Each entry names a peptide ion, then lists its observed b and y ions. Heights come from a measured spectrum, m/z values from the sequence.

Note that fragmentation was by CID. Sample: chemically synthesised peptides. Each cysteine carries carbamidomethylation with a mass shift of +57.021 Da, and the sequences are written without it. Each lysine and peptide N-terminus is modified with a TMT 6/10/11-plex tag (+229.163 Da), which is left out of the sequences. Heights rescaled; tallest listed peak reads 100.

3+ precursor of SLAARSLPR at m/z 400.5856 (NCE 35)
[
136.59:2.00 y2²⁺
175.12:24.00 y1
236.65:1.00 y4²⁺
272.17:34.01 y2
314.70:7.00 y5²⁺
317.20:10.00 b1
350.22:10.00 y6²⁺
364.73:58.01 b5²⁺
385.26:60.01 y3
408.25:22.00 b6²⁺
430.29:32.01 b2
442.28:16.00 y8²⁺
464.79:100.00 b7²⁺
472.29:73.00 y4
501.32:54.00 b3
513.32:45.00 b8²⁺
572.36:23.00 b4
]

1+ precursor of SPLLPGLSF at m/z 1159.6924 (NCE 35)
[
520.28:28.00 y5
527.34:52.00 b3
633.36:7.00 y6
640.42:100.00 b4
737.48:3.00 b5
794.50:14.00 b6
843.50:28.00 y8
907.58:45.00 b7
994.61:32.01 b8
]

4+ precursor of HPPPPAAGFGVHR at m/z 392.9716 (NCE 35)
[
156.59:5.00 y2²⁺
175.12:5.00 y1
184.12:2.00 b1²⁺
206.13:4.00 y3²⁺
232.64:2.00 b2²⁺
234.64:15.00 y4²⁺
248.47:3.00 y7³⁺
281.17:5.00 b3²⁺
304.50:1.00 y9³⁺
308.17:18.01 y5²⁺
312.18:20.00 y2
329.70:3.00 b4²⁺
336.68:23.00 y6²⁺
367.23:62.01 b1
369.20:12.00 y11³⁺
372.20:4.00 y7²⁺
378.22:2.00 b5²⁺
401.55:60.99 y12³⁺
407.72:1.00 y8²⁺
411.25:10.00 y3
413.74:24.00 b6²⁺
449.26:13.00 b7²⁺
456.25:18.99 y9²⁺
464.28:4.00 b2
465.59:6.00 b12³⁺
468.27:39.99 y4
477.77:100.00 b8²⁺
504.77:30.00 y10²⁺
551.31:9.00 b9²⁺
553.30:13.00 y11²⁺
579.82:23.00 b10²⁺
601.83:3.00 y12²⁺
615.34:4.00 y5
629.35:3.00 b11²⁺
672.36:3.00 y6
]

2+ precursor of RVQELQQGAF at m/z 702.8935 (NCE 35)
[
237.12:1.00 y2
386.27:5.00 b1
422.20:2.00 y4
428.27:4.00 b5²⁺
485.34:2.00 b2
492.30:18.01 b6²⁺
550.26:1.00 y5
556.32:32.01 b7²⁺
584.84:70.02 b8²⁺
613.40:7.00 b3
620.35:100.00 b9²⁺
663.35:2.00 y6
742.44:14.00 b4
855.52:13.00 b5
983.58:22.00 b6
1111.64:5.00 b7
1168.66:3.00 b8
1239.70:2.00 b9
]